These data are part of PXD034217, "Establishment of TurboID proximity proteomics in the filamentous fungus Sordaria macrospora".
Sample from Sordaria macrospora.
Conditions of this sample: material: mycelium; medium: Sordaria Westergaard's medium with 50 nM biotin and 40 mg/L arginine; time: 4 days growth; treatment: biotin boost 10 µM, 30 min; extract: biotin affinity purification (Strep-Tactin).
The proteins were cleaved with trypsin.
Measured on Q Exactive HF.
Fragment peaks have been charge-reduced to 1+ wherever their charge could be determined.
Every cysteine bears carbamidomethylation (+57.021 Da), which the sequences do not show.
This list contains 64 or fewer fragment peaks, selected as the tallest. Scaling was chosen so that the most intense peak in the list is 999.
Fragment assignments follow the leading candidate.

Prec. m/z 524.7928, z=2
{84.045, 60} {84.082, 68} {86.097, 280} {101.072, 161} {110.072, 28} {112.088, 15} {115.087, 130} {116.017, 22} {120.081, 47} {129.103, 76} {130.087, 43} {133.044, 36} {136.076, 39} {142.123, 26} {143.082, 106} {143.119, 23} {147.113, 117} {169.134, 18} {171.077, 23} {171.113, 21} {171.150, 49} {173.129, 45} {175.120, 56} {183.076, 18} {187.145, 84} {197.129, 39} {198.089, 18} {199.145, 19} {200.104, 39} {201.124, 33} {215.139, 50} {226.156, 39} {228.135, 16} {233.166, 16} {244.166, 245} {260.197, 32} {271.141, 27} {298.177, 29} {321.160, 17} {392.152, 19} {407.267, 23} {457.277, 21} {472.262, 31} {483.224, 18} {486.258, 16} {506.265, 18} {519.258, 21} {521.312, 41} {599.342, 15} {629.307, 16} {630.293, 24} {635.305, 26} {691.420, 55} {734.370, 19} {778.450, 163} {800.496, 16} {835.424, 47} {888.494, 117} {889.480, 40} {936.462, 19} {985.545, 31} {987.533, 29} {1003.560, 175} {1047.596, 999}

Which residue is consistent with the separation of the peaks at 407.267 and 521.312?
Observed 114.045, residue mass 114.043, matched to asparagine (N).

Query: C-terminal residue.
The residue is lysine (K).

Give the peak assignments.
y1 147.113; y2 260.197; y3 407.267; y4 521.312; y6 691.420; y7 778.450; b2 143.082; b3 271.141; y1-H2O 129.103; y1-NH3 130.087; y8-H2O 888.494; y8-NH3 889.480; a2 115.087; Imm-Q-NH3 84.045; Imm-K-NH3 84.082; Imm-L/I 86.097; Imm-Q 101.072; Imm-F 120.081

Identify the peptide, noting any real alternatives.
AAQSGLNFIK
Confidence in the match: 99%

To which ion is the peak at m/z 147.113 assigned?
The peak at m/z 147.113 comes from y1, that is, the last residue (K), charge 1+.

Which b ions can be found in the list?
b2 and b3.

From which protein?
Succinate--CoA ligase [ADP-forming] subunit beta, mitochondrial (SMACR_00014, A0A8S8ZFW9), residues 288 to 297.